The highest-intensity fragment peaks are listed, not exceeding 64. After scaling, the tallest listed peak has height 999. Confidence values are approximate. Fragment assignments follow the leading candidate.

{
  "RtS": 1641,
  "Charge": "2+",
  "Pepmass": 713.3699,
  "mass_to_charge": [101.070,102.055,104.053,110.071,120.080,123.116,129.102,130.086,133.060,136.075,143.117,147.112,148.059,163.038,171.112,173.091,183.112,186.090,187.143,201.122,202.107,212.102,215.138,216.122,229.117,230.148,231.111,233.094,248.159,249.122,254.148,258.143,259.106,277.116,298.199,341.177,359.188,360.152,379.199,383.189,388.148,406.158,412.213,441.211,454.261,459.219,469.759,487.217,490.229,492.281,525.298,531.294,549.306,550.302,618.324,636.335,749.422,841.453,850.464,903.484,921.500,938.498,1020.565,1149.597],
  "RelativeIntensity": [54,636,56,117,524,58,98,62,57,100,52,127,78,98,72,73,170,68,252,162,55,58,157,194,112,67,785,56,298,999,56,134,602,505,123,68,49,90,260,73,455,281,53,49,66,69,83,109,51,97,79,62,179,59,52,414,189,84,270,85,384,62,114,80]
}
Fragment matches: {"a1": 102.055, "imm. M": 104.053, "imm. F": 120.080, "y1-H2O": 129.102, "y1-NH3": 130.086, "internal VA-CO": 143.117, "y1": 147.112, "internal VA": 171.112, "internal AT": 173.091, "internal IS-H2O": 183.112, "internal TI-CO": 187.143, "internal IS": 201.122, "internal TI": 215.138, "internal EV": 229.117, "y2-H2O": 230.148, "internal MT": 233.094, "y2": 248.159, "a2": 249.122, "internal ISG": 258.143, "b2-H2O": 259.106, "b2": 277.116, "internal TISG": 359.188, "y3": 379.199, "b3-H2O": 388.148, "b3": 406.158, "b4-H2O": 487.217, "y4": 492.281, "y5-H2O": 531.294, "y5": 549.306, "y6-H2O": 618.324, "y6": 636.335, "y7": 749.422, "y8": 850.464, "y9-H2O": 903.484, "y9": 921.500, "y10": 1020.565}
Possible peptides:
- EFEVATISGLMTK: 0.99
Molecular formula: C63H104N14O21S
Calculated monoisotopic mass: 1424.7221 Da
Precursor mass error: +2.2 ppm
Explained intensity: 74%
Bond coverage: 11 of 12
Cleavage: one end was not made by the enzyme

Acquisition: For digestion, trypsin was used. Spectra were acquired by HCD fragmentation.